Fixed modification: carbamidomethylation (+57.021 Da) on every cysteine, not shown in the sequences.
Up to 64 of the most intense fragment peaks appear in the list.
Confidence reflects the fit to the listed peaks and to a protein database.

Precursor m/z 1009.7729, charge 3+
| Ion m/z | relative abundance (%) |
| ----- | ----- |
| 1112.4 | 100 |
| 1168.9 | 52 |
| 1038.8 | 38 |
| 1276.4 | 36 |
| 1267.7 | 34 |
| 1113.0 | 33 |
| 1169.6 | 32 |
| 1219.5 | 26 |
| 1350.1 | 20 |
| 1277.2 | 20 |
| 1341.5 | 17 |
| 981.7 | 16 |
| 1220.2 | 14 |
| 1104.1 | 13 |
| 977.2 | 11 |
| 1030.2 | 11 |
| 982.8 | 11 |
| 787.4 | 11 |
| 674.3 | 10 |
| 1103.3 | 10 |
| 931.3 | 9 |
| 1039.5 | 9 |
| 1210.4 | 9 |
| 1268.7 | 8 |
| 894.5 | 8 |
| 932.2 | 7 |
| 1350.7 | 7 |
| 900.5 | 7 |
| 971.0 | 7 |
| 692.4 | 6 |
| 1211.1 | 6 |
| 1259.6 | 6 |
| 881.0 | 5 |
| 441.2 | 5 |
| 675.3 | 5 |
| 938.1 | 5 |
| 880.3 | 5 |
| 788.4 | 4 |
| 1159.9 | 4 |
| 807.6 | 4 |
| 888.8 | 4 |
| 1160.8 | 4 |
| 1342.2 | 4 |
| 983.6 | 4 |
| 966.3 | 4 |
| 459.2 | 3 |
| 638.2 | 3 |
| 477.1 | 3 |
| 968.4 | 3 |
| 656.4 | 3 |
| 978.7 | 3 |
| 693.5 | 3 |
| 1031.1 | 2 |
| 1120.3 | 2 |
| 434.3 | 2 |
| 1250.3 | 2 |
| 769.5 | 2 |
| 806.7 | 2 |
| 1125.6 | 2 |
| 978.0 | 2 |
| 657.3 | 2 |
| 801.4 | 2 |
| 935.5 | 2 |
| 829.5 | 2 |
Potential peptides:
  (fo)-STLM(ox)NTLFNTTFETEEASHHEECVR (prob. 60%)
  S(fo)TLM(ox)NTLFNTTFETEEASHHEECVR (prob. 15%)
  ST(fo)LM(ox)NTLFNTTFETEEASHHEECVR (prob. 10%)
Same sequence; the site is what is uncertain.
From protein: Septin (Septin8, A0A0G2K7G7)
Position in protein: 58-82
Taxon: Rattus norvegicus
Assignments, assuming the first: y3 at 434.3 | b4-H2O at 459.2 | b4 at 477.1 | y5-H2O or b6-H2O at 674.3 | b7-H2O at 787.4 | y13^2 at 806.7 | y6 at 829.5 | y15^2 at 931.3 | y7 at 966.3 | y16^2 at 981.7 | y17^2 at 1038.8 | y18-H2O^2 or y18-NH3^2 at 1103.3 | y18^2 at 1112.4 | y19^2 or b20^2 at 1168.9 | y20-H2O^2 or y20-NH3^2 at 1210.4 | y20^2 at 1219.5 | y21^2 at 1276.4

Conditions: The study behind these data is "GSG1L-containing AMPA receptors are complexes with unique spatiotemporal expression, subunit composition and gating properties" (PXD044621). The sample originates from Rattus norvegicus. Affinity purification from solubilized rat brain membranes; SDS-PAGE, silver stain, lanes cut in two, in-gel trypsin digestion; nano-LC C18 reversed phase, Orbitrap Elite, positive ESI, CID top-10 data-dependent acquisition. Recorded for this sample: material: brain membranes; extract: affinity purified protein complexes, in-gel tryptic digest. Proteolytic enzyme: trypsin. Note that the instrument was LTQ Orbitrap Elite. The fragment scans are low resolution (about ±0.5 m/z).